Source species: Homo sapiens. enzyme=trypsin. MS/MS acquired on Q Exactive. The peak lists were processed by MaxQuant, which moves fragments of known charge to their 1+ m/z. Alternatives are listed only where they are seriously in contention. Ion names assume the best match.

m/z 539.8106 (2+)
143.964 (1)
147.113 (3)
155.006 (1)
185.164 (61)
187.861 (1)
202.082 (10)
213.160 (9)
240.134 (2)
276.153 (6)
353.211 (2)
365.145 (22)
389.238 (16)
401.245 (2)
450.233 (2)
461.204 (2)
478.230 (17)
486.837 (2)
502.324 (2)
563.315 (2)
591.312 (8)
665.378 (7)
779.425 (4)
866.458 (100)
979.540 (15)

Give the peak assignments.
147.113 y1, 185.164 a2, 202.082 int(SN), 213.160 b2, 276.153 y2, 365.145 int(SNY), 389.238 y3, 478.230 int(ISNY), 502.324 y4, 665.378 y5, 779.425 y6, 866.458 y7, 979.540 y8

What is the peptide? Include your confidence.
1) VISNYLLEK (very high)

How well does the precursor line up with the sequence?
Error in ppm: -0.3 (calculated m/z 539.8108).

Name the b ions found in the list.
b2.